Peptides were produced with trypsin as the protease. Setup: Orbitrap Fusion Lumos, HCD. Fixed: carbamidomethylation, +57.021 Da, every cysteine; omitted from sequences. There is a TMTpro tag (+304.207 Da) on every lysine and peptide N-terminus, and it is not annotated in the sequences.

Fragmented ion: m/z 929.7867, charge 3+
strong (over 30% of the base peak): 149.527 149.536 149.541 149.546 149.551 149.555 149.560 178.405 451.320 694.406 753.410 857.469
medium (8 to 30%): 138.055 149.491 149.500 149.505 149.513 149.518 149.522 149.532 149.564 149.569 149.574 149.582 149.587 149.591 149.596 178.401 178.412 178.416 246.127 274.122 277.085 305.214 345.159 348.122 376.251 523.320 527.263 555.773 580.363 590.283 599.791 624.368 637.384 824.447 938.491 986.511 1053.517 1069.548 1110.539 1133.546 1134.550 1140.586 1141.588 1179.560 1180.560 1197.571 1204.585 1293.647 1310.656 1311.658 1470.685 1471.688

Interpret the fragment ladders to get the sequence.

The precursor at m/z 929.7867 with charge 3+ has a neutral mass of 2786.338 Da.

Here is the y series, read from the C-terminus and starting from water plus a proton (19.018):
y1 451.320: +432.302 = K(+304.21)
y2 580.363: +129.043 = E
y3 637.384: +57.021 = G
y4 694.406: +57.022 = G
y5 857.469: +163.063 = Y
y6 986.511: +129.042 = E
y7 1133.546: +147.035 = M(+15.99)
y8 1204.585: +71.039 = A
Whole peptide (MH+) minus the last y ion: 1582.76 = a gap, not read here

b series, read from the N-terminus, starting from a proton (1.007):
b1 376.251: +375.244 = A with the terminal +304.21
b2 523.320: +147.069 = F
b3 624.368: +101.048 = T
b4 753.410: +129.042 = E
b5 824.447: +71.037 = A
b6 938.491: +114.044 = N
b7 1053.517: +115.026 = D
b8 1110.539: +57.022 = G
b9 1197.571: +87.032 = S
b10 1310.656: +113.085 = L/I
b11 1470.685: +160.029 = C(+57.02)

Given the precursor mass, the b ion at 1470.685 and the y ion at 1204.585 break bonds that are 113.08 apart: L/I

The matched peptide reads AFTEANDGSLCLAM(ox)EYGGEK and has a calculated mass of 2786.339 Da. These steps cannot tell L from I.

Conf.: confident, 99%
Matched peaks: 305.214 is whole tag, 345.159 is internal CLA, 348.122 is internal AM(ox)E, 376.251 is b1, 451.320 is y1, 523.320 is b2, 580.363 is y2, 624.368 is b3, 637.384 is y3, 694.406 is y4, 753.410 is b4, 824.447 is b5, 857.469 is y5, 938.491 is b6, 986.511 is y6, 1053.517 is b7, 1069.548 is y7-CH4SO, 1110.539 is b8, 1133.546 is y7, 1134.550 is y7 M+1, 1140.586 is y8-CH4SO, 1141.588 is y8-CH4SO M+1, 1179.560 is b9-H2O, 1180.560 is b9-H2O M+1, 1197.571 is b9, 1204.585 is y8, 1310.656 is b10, 1311.658 is b10 M+1, 1470.685 is b11, 1471.688 is b11 M+1